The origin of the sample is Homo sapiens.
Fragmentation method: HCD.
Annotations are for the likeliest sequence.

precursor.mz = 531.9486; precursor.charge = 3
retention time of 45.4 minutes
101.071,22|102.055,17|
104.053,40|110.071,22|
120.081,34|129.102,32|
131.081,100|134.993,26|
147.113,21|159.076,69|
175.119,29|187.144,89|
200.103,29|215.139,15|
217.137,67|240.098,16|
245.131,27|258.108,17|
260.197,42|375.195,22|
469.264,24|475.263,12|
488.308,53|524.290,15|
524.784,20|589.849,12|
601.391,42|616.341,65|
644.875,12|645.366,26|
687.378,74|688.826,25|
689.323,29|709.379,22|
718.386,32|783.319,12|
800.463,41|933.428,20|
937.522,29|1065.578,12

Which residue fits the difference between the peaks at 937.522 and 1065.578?
The difference is 128.056, which corresponds to glutamine (Q), residue mass 128.059.

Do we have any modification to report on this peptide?
None.

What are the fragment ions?
175.119 y(1) | 375.195 y(3) | 616.341 y(6) | 687.378 y(7) | 800.463 y(8) | 937.522 y(9) | 469.264 y(9)^2 | 1065.578 y(10) | 718.386 y(13)^2 | 159.076 b(2) | 524.290 y(10)-H2O^2 | 524.784 y(10)-NH3^2 | 709.379 y(13)-H2O^2 | 131.081 a(2) | 200.103 internal AGA | 240.098 internal EQ-H2O | 258.108 internal EQ | 101.071 imm. Q | 102.055 imm. E | 110.071 imm. H

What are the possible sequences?
SAEQIQHLAGAIAER - secure

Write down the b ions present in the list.
b2.

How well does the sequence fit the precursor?
m/z (calc) = 531.9496; error = -1.9 ppm.